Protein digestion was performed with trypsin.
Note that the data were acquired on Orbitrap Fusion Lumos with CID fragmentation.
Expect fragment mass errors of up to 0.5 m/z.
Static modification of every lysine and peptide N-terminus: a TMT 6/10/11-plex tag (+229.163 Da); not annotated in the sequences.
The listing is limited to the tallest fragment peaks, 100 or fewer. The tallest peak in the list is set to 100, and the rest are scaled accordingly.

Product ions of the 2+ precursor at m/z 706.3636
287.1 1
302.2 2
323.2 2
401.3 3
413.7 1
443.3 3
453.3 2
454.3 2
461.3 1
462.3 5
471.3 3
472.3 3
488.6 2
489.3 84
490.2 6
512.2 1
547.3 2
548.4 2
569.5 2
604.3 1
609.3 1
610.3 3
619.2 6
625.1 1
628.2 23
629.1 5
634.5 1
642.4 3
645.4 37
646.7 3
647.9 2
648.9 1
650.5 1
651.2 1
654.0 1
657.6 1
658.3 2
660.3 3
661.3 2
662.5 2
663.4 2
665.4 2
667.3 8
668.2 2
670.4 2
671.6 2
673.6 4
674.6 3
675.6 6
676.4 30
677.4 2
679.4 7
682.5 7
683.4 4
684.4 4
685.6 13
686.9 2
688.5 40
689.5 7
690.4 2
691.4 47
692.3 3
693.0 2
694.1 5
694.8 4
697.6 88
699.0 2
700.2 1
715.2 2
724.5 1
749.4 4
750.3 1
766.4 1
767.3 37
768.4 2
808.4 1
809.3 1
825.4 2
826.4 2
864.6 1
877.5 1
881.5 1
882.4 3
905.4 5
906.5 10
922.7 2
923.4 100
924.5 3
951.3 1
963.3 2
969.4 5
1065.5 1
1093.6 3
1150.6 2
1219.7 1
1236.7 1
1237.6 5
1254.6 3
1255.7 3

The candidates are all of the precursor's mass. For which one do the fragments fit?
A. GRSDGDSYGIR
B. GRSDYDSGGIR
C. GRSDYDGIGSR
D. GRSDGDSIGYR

Selected: C, GRSDYDGIGSR. Match counts for b and y ions: 8 for A, 14 for B, 17 for C and 8 for D.

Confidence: 99%
Ion assignments: 443.3 [b(2)] | 471.3 [y(5)-H2O] | 472.3 [y(5)-NH3] | 489.3 [y(5)] | 490.2 [y(5) isotope] | 628.2 [b(4)-NH3] | 629.1 [b(4)-NH3 isotope] | 645.4 [b(4)] | 697.6 [precursor-H2O++] | 749.4 [y(7)-H2O] | 767.3 [y(7)] | 768.4 [y(7) isotope] | 882.4 [y(8)] | 905.4 [b(6)-H2O] | 906.5 [b(6)-NH3] | 923.4 [b(6)] | 924.5 [b(6) isotope] | 969.4 [y(9)] | 1093.6 [b(8)] | 1237.6 [b(10)]